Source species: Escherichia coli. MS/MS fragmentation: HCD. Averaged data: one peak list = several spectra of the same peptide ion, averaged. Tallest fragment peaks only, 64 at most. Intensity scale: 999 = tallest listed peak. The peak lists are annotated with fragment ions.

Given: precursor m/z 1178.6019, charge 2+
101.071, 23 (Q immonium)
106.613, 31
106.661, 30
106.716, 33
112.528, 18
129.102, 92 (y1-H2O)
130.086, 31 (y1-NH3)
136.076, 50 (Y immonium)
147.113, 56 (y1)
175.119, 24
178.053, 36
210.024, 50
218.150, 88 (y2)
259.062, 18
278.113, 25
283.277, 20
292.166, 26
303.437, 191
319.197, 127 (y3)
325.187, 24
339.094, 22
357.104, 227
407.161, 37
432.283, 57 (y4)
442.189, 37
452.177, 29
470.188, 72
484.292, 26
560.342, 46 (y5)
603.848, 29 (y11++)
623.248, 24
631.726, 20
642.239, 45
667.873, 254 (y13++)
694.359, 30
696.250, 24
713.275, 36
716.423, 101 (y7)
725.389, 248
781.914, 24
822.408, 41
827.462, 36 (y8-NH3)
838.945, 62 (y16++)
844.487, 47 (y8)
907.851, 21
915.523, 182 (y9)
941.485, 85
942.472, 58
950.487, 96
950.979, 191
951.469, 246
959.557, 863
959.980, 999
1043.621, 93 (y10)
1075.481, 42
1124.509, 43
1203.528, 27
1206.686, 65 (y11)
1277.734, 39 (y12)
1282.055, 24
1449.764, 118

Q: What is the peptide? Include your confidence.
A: M[+15.9949]PYKGSVENGAYKAQGVQLTAK (99%)

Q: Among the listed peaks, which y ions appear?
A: y1, y2, y3, y4, y5, y7, y8, y9, y10, y11, y12, y13 and y16.

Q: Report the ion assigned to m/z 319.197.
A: The peak at m/z 319.197 is the ion y3, which here means the last 3 residues (TAK), charge 1+.

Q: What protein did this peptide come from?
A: Outer membrane protein A (ompA, P0A910), residues 82 to 103.